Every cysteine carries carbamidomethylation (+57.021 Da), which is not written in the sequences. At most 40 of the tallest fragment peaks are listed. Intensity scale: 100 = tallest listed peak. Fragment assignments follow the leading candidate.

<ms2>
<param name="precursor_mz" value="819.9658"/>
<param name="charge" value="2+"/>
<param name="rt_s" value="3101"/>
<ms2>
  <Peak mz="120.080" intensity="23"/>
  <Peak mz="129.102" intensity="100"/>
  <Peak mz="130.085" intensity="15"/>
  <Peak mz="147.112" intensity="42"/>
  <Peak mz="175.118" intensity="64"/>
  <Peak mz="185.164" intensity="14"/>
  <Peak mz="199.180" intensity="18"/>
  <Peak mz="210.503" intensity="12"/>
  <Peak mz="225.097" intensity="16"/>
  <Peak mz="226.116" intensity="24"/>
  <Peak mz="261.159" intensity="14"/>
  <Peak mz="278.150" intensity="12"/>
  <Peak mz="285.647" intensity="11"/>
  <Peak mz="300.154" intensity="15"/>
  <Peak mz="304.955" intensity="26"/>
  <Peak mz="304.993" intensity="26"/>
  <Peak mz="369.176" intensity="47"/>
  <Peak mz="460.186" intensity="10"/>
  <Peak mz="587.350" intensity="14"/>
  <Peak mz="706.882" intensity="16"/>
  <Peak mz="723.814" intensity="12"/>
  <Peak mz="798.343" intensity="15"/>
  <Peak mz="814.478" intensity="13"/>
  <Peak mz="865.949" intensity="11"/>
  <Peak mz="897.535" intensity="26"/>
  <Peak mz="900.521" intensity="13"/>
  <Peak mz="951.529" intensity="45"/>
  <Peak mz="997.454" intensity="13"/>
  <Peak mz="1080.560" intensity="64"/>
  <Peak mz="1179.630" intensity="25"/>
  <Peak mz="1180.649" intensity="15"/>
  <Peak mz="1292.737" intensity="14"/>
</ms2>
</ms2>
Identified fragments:
1080.560,y(9)
175.118,y(1)
951.529,y(8)
1179.630,y(10)
120.080,imm. F
587.350,y(5)
1292.737,y(11)
814.478,y(7)
Top hit: KAFLVEHNLVLAER, probability 99%
Precursor error: -5.0 ppm
Cleavages seen: 7 of 13
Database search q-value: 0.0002
From protein: Lysine-specific demethylase 3A (Kdm3a, Q6PCM1)
Organism: Mus musculus
Neutral mass: 1637.917 Da

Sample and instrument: Origin (species): Mus musculus. Experimental condition: material: male germ cells; fraction: fraction 4. Proteins were subjected to digestion with trypsin. Fragmentation by HCD; spectra measured on Q Exactive HF.